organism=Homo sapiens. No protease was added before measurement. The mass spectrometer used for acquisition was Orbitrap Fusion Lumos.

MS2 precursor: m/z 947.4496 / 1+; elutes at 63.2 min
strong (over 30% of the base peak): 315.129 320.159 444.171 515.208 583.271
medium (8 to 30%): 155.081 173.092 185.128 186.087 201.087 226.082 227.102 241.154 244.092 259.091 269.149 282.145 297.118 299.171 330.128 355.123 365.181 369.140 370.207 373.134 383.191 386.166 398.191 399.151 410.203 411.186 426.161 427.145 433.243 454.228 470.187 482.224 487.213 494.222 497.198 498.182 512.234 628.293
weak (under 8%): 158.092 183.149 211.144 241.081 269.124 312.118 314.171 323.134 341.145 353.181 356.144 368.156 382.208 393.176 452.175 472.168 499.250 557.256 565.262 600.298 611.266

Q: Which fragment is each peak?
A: 173.092 = a2, 201.087 = b2, 297.118 = int(ENA-H2O), 299.171 = int(NAL), 315.129 = int(ENA), 320.159 = y3, 330.128 = b3, 355.123 = int(EEN-H2O), 373.134 = int(EEN), 426.161 = b4-H2O, 427.145 = b4-NH3, 433.243 = y4, 444.171 = b4, 487.213 = a5, 497.198 = b5-H2O, 498.182 = b5-NH3, 515.208 = b5, 600.298 = a6, 611.266 = b6-NH3, 628.293 = b6

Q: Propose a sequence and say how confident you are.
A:
#1 AEENALPGF [firm, 99%]

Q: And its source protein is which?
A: Phosphopantothenate--cysteine ligase (PPCS, Q9HAB8), residues 120 to 128.